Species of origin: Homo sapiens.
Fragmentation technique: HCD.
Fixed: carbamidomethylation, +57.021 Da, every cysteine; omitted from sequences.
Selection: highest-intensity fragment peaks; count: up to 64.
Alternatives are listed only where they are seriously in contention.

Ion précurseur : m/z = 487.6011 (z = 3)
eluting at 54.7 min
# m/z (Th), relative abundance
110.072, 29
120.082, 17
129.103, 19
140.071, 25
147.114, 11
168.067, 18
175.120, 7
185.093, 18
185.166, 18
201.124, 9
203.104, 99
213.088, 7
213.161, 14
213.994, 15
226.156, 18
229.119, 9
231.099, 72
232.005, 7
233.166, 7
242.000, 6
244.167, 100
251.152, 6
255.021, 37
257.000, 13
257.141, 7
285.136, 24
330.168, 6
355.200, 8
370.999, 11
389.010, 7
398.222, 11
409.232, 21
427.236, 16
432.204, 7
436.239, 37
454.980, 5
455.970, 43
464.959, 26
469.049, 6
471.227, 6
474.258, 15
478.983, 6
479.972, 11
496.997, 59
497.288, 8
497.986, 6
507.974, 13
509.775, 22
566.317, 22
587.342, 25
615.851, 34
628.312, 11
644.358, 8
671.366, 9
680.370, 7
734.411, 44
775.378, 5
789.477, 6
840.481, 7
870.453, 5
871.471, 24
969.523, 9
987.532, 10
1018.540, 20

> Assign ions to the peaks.
147.114 -> y1 +K | 244.167 -> y2 +P | 474.258 -> y4 +TE | 587.342 -> y5 +L | 734.411 -> y6 +F | 871.471 -> y7 +H | 436.239 -> y7(2+) | 1018.540 -> y8 +F | 509.775 -> y8(2+) | 566.317 -> y9(2+) +L | 615.851 -> y10(2+) +V | 680.370 -> y11(2+) +E | 231.099 -> b2 +TE | 330.168 -> b3 +V | 987.532 -> b8 | 129.103 -> y1-18 | 226.156 -> y2-18 | 355.200 -> y3-18 | 229.119 -> y4-17(2+) | 427.236 -> y7-18(2+) | 671.366 -> y11-18(2+) | 213.088 -> b2-18 | 969.523 -> b8-18 | 203.104 -> a2 | 185.166 -> int(VL-28) | 213.161 -> int(VL) | 257.141 -> int(FH-28) | 285.136 -> int(FH) | 398.222 -> int(LFH) | 432.204 -> int(FHF) | 497.288 -> int(VLFH) | 110.072 -> imm. H | 120.082 -> imm. F

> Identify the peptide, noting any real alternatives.
- TEVLFHFLTEPK - confident, 99%

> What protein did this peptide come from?
COMM domain-containing protein 7 (COMMD7, Q86VX2), residues 34 to 45.

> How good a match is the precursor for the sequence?
Against the calculated m/z of 487.5976, the error is +7.1 ppm.

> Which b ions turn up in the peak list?
b2, b3 and b8.